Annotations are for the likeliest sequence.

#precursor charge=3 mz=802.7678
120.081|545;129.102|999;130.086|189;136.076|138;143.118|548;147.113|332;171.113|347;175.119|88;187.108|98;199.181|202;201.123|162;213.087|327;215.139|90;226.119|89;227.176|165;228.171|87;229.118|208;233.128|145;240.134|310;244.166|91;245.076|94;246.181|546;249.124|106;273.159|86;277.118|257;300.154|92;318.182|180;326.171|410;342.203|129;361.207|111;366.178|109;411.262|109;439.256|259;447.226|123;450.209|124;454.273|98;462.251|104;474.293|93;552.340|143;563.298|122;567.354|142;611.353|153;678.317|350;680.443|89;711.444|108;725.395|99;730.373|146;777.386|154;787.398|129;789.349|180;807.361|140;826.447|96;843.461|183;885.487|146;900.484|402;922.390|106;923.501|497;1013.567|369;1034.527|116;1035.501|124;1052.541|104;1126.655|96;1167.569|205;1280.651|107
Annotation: 147.113 y1, 246.181 y2, 361.207 y3, 474.293 y4, 611.353 y5, 725.395 y6, 826.447 y7, 923.501 y8, 462.251 y8^2, 1052.541 y9, 1167.569 y10, 1280.651 y11, 171.113 b2, 318.182 b3, 447.226 b4, 787.398 b7, 900.484 b8, 1013.567 b9, 1126.655 b10, 129.102 y1-H2O, 130.086 y1-NH3, 228.171 y2-H2O, 1034.527 y9-H2O, 143.118 a2, 199.181 internal IL-CO, 201.123 internal DI-CO, 213.087 internal PD, 227.176 internal IL, 229.118 internal DI, 245.076 internal DE, 249.124 internal FE-CO, 277.118 internal FE, 326.171 internal PDI, 342.203 internal DIL, 366.178 internal HLD, 439.256 internal PDIL, 450.209 internal PTNH, 552.340 internal PDILL, 563.298 internal PTNHL, 678.317 internal PTNHLD, 120.081 imm. F
Putative peptide: AVFEKPDILLLDEPTNHLDVK
Conf.: confident, 99%
Molecular formula: C110H176N26O34; Calculated monoisotopic mass: 2405.2842 Da; Precursor error: -1.1 ppm; Matched intensity: 77%; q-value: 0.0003; Measured neutral mass: 2405.282 Da; Residues whose order the peaks leave open: A1-V2, K5-D7

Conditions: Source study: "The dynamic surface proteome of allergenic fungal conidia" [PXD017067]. Recorded for this sample: organism: Alternaria alternata; material: resting conidia. Digestion: trypsin. MS instrument: Q Exactive.